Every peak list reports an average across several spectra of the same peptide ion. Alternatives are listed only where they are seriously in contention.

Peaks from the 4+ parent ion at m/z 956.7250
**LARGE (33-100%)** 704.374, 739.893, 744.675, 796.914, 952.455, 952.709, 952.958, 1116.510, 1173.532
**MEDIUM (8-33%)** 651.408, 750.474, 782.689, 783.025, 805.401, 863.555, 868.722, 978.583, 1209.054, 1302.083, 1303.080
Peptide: GKPVAVVVLDGWGEANPDQYNC(cam)IHVAQTPVM(ox)DSLK
Confidence in the match: 90%
Elemental formula: C168H263N45O53S2 | Theoretical neutral mass: 3822.8709 Da | Bonds covered: 9 of 34
Fragment assignments:
  651.408 b7+
  704.374 b14++
  739.893 b15++
  744.675 y19+++
  750.474 b8+
  782.689 y20+++
  783.025 y20+++ 13C
  796.914 b16++
  805.401 y7+
  863.555 b9+
  952.455 precursor-NH3++++
  952.709 precursor-NH3++++ 13C
  952.958 precursor-NH3++++ 13C2
  978.583 b10+
  1116.510 y19++
  1173.532 y20++
  1209.054 y21++
  1302.083 y23++

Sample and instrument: This sample is of Zea mays origin. Acquired with CID fragmentation.